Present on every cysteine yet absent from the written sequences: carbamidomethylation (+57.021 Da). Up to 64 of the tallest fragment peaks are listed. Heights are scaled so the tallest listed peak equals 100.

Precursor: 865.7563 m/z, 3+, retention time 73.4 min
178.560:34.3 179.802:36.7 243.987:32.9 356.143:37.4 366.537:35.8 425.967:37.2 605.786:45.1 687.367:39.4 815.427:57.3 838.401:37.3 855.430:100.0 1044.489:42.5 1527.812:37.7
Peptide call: QRAEIQEPEELEVNDGALDTNPK
Estimated confidence: low
Peak assignments: 356.143 -> internal EPE | 605.786 -> b10²⁺ | 687.367 -> y6 | 815.427 -> y8 | 838.401 -> b7-NH3 | 855.430 -> b7 | 1044.489 -> y10

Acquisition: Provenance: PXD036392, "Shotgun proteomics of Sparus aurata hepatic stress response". The material is from Sparus aurata. Recorded for this sample: material: liver; trial: overcrowding; time: 54 days. Proteolysis: trypsin. Measurements were performed with Q Exactive as the instrument.